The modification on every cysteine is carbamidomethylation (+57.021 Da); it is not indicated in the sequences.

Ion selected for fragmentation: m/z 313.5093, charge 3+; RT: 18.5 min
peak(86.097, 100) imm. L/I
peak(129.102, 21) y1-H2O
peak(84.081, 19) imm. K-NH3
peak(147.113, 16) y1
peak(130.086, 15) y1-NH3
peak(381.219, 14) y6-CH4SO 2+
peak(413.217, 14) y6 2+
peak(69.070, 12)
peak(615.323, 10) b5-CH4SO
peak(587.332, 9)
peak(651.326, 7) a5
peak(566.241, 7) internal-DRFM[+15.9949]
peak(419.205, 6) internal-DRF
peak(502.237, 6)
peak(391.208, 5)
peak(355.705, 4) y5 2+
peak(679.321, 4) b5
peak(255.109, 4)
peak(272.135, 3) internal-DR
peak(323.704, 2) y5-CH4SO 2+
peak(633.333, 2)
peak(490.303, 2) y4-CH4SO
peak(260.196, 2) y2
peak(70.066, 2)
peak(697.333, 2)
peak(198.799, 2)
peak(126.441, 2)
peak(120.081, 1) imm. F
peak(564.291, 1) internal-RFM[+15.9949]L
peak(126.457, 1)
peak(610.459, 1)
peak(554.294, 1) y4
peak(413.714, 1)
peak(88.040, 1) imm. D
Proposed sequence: IDRFM[+15.9949]LK [near certain]
Monoisotopic mass: 937.5055 Da; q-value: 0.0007; Protein match: SEC7 domain-containing protein (SMACR_09048, A0A8S8ZE57); Location: 739-745; Organism: Sordaria macrospora

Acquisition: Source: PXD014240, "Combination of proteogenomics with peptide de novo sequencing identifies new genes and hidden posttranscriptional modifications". This sample is of Sordaria macrospora origin. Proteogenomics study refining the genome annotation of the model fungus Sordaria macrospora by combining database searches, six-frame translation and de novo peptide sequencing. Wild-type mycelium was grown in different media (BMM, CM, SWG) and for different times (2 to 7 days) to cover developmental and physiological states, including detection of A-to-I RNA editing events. The digestion used trypsin.